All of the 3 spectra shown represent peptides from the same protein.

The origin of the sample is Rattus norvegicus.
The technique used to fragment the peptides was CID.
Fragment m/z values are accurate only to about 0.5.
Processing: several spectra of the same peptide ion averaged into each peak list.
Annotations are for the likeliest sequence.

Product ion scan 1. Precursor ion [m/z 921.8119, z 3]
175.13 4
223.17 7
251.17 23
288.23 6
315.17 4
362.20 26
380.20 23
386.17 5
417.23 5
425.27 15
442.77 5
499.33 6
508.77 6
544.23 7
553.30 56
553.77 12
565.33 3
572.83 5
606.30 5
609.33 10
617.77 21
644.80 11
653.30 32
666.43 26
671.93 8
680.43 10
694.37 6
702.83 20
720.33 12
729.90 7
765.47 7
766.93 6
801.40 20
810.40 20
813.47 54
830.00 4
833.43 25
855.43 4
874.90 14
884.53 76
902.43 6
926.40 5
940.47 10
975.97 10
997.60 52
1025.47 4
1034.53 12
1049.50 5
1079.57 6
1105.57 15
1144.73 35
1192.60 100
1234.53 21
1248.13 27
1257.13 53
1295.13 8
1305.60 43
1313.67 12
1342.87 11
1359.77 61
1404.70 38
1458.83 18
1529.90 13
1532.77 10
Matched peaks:
- 175.13: y1+ +R
- 288.23: y2+ +L
- 425.27: y3+ +H
- 553.30: y4+ +Q
- 666.43: y5+ +I
- 813.47: y6+ +F
- 884.53: y7+ +A
- 442.77: y7++
- 997.60: y8+ +L
- 499.33: y8++
- 1144.73: y9+ +F
- 572.83: y9++
- 1359.77: y11+ +QS
- 680.43: y11++
- 1458.83: y12+ +V
- 729.90: y12++
- 1529.90: y13+ +A
- 765.47: y13++
- 830.00: y14++ +E
- 1079.57: y19++
- 1192.60: y21++ +PE
- 1257.13: y22++ +E
- 1313.67: y23++ +L
- 251.17: b2+ +HL
- 380.20: b3+ +E
- 606.30: b5+ +PE
- 720.33: b6+ +N
- 833.43: b7+ +L
- 417.23: b7++
- 1034.53: b9+ +SN
- 1105.57: b10+ +A
- 1234.53: b11+ +E
- 617.77: b11++
- 1305.60: b12+ +A
- 653.30: b12++
- 1404.70: b13+ +V
- 702.83: b13++
- 1532.77: b14+ +Q
- 766.93: b14++
- 810.40: b15++ +S
- 940.47: b17++ +FL
- 975.97: b18++ +A
- 1049.50: b19++ +F
- 1295.13: b23++
- 1248.13: y22-H2O++
- 362.20: b3-H2O+
- 902.43: b8-H2O+
- 801.40: b15-H2O++
- 874.90: b16-H2O++
- 223.17: a2+
- 553.77: y14+++ or b10++
Proposed sequence: HLEPENLSNAEAVQSFLAFIQHLR
Match probability: 99%

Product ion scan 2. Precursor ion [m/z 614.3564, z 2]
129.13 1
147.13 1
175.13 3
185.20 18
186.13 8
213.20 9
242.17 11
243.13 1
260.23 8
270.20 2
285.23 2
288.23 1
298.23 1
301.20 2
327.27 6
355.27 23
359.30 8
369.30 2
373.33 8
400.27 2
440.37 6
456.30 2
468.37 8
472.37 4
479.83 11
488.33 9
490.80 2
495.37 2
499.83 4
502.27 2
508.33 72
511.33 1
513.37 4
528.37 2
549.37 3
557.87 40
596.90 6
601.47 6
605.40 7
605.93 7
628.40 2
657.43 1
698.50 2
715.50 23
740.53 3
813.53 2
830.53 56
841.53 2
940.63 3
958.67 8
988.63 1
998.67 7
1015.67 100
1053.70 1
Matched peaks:
- 175.13: y1+ +R
- 359.30: y3+ +AL
- 488.33: y4+ +E
- 601.47: y5+ +L
- 715.50: y6+ +N
- 830.53: y7+ +D
- 958.67: y8+ +K
- 479.83: y8++
- 1015.67: y9+ +G
- 508.33: y9++
- 557.87: y10++ +V
- 213.20: b2+ +IV
- 513.37: b5+ +GKD
- 740.53: b7+ +NL
- 1053.70: b10+ +EAL
- 698.50: y6-NH3+
- 813.53: y7-NH3+
- 998.67: y9-NH3+
- 495.37: b5-H2O+
- 185.20: a2+
- 242.17: a3+
- 841.53: a8+
- 605.40: parent-H2O++
Proposed sequence: IVGKDNLEALR
Match probability: 99%

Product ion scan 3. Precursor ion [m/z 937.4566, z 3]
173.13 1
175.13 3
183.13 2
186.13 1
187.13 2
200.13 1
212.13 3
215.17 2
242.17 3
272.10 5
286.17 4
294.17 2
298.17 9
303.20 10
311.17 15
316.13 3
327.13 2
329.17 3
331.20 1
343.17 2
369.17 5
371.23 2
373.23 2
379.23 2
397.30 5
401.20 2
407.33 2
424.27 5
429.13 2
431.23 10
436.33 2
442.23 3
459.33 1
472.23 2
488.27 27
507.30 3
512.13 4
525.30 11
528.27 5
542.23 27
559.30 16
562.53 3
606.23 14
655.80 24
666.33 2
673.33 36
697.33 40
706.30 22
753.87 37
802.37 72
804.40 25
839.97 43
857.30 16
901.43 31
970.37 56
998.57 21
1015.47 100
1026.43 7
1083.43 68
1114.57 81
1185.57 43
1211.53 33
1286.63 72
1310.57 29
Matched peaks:
- 175.13: y1+ +R
- 303.20: y2+ +Q
- 431.23: y3+ +Q
- 488.27: y4+ +G
- 559.30: y5+ +A
- 673.33: y6+ +N
- 802.37: y7+ +E
- 901.43: y8+ +V
- 1015.47: y9+ +N
- 1114.57: y10+ +V
- 1185.57: y11+ +A
- 1286.63: y12+ +T
- 212.13: b2+ +NP
- 327.13: b3+ +D
- 857.30: b8+
- 970.37: b9+ +L
- 1083.43: b10+ +I
- 1211.53: b11+ +Q
- 606.23: b11++
- 1310.57: b12+ +V
- 655.80: b12++
- 706.30: b13++ +T
- 286.17: y2-NH3+
- 697.33: b13-H2O++
- 753.87: b14-H2O++
- 804.40: b15-H2O++
- 839.97: b16-H2O++
- 542.23: y5-NH3+ or b10++
Proposed sequence: NPDGDDDQLIQVTITAVNVENAGQQR
Match probability: 99%

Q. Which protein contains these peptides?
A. Microsomal triglyceride transfer protein large subunit (Mttp, D4A1W8).

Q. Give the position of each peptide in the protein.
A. NPDGDDDQLIQVTITAVNVENAGQQR (71-96), IVGKDNLEALR (110-120), HLEPENLSNAEAVQSFLAFIQHLR (314-337).

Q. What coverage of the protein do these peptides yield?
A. Coverage by residue: 61 of 896 (7%).